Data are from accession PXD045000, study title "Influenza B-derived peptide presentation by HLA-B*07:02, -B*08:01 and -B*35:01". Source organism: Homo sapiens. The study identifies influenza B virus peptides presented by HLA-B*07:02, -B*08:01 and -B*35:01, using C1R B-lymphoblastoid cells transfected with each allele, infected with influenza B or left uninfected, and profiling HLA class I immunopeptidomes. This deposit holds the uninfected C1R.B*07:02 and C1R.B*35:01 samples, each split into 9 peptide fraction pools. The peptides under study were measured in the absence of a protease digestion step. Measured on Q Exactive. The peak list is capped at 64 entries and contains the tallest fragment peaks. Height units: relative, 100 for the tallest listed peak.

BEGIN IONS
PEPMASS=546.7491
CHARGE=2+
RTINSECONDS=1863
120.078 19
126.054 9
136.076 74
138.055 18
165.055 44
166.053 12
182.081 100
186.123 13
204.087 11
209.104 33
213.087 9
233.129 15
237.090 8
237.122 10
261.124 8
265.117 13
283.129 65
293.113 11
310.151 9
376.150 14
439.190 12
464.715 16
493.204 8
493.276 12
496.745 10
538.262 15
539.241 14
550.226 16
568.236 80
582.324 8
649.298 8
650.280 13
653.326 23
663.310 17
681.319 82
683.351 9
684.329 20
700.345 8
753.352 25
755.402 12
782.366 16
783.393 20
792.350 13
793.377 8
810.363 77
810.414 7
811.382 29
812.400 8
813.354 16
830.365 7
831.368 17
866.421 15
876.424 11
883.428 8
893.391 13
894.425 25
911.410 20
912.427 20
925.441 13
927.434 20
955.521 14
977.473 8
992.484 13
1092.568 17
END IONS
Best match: HATEELETY
Confidence in the match: confident
Modifications: none
Explained intensity: 50%
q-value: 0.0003
Precursor neutral mass: 1091.484 Da
Stretches of unproven order: H1-A2
Peak annotations: y_1 = 182.081 | y_2 = 283.129 | b_2 = 209.104 | b_3 = 310.151 | b_4 = 439.190 | b_5 = 568.236 | b_6 = 681.319 | b_7 = 810.363 | b_8 = 911.410 | y_2-H2O = 265.117 | b_5-H2O = 550.226 | b_6-H2O = 663.310 | b_7-H2O = 792.350 | b_8-H2O = 893.391 | a_6 = 653.326 | a_7 = 782.366 | imm. Y = 136.076